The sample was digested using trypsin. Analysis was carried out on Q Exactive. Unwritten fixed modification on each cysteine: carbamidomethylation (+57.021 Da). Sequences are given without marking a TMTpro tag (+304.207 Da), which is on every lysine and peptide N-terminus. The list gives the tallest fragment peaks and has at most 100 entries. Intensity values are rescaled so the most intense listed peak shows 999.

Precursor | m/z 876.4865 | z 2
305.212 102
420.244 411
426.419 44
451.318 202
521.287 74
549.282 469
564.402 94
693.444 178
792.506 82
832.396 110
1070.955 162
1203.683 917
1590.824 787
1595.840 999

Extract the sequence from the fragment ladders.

The uncharged mass of the precursor at m/z 876.4865 (2+) is 1750.958 Da.

y series read C-terminus first; origin at water plus a proton (19.018):
y1 451.318: +432.300 = K(+304.21)
y2 564.402: +113.084 = L/I
y3 693.444: +129.042 = E
y4 792.506: +99.062 = V
y ion 1203.683: +411.177 = residues not identified by this step
From the end of the y ladder to the whole peptide (MH+): 548.28 = perhaps D + E, or M(+15.99) + P, after taking off the terminal +304.21 (order unknown)

b series, N-terminal end first, starting from the mass of a proton (1.007):
b1 420.244: +419.237 = D with the terminal +304.21
b2 549.282: +129.038 = E
b ion 832.396: +283.114 = perhaps P + W (order unknown)

Joining the ladders at b 832.396 and y 792.506: 128.07 = Q

These singly charged ions give only part of the sequence: DE<gap 283.114>QVELK. Each L may be isoleucine.

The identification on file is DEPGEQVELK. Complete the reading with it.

283.114 Da is PGE, whose residues add up to 283.117.
Peptide mass: 1750.960 Da (calculated).

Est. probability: 0.99
Assignments: 305.212 -> cleaved tag, 420.244 -> b1, 451.318 -> y1, 521.287 -> a2, 549.282 -> b2, 564.402 -> y2, 693.444 -> y3, 792.506 -> y4, 832.396 -> b5, 1203.683 -> y8